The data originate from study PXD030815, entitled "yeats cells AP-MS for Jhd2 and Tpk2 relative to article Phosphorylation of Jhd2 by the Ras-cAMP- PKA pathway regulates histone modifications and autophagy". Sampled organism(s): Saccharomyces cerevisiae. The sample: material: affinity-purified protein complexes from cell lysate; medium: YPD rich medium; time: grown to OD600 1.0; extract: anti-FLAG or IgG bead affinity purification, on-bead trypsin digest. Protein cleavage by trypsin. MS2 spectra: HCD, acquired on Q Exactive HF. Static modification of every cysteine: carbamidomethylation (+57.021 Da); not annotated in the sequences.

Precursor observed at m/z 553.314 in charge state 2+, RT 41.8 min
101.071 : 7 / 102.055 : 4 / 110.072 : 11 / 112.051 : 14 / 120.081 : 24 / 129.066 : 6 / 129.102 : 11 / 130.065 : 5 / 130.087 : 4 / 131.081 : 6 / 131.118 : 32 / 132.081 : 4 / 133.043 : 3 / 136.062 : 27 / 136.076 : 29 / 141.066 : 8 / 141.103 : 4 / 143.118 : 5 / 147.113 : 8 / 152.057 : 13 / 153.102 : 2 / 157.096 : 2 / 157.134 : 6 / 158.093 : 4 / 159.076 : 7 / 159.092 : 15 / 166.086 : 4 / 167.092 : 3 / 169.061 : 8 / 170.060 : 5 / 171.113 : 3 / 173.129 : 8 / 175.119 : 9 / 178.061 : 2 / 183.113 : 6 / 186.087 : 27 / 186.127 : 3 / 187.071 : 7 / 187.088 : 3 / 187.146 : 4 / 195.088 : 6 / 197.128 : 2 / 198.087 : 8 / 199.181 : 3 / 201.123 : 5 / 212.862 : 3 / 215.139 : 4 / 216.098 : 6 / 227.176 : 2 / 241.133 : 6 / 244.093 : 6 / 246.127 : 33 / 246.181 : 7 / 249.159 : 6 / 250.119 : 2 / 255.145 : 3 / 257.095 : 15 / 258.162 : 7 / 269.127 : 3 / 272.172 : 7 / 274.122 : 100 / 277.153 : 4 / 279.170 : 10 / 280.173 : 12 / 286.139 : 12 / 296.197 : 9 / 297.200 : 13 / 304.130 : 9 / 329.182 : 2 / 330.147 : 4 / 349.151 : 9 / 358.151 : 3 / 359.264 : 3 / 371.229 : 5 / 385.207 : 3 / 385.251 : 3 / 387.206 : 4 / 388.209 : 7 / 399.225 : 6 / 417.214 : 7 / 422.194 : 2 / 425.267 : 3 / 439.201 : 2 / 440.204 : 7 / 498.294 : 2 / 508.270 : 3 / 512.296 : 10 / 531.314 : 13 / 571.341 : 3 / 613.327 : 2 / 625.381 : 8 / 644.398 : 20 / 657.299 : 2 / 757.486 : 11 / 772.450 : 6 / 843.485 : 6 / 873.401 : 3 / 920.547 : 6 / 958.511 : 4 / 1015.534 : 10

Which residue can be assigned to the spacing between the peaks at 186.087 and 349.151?
Spacing 163.064 -> tyrosine (Y), residue mass 163.063.

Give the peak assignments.
147.113 is y(1) +K, 246.181 is y(2) +V, 359.264 is y(3) +I, 531.314 is y(5) +GD, 644.398 is y(6) +L, 757.486 is y(7) +L, 920.547 is y(8) +Y, 186.087 is b(2) +AN, 349.151 is b(3) +Y, 129.102 is y(1)-H2O, 130.087 is y(1)-NH3, 169.061 is b(2)-NH3, 158.093 is a(2), 136.076 is Y immonium

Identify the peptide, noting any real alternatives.
ANYLLGDIVK (near certain)

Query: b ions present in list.
b2 and b3.

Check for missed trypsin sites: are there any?
No missed cleavages.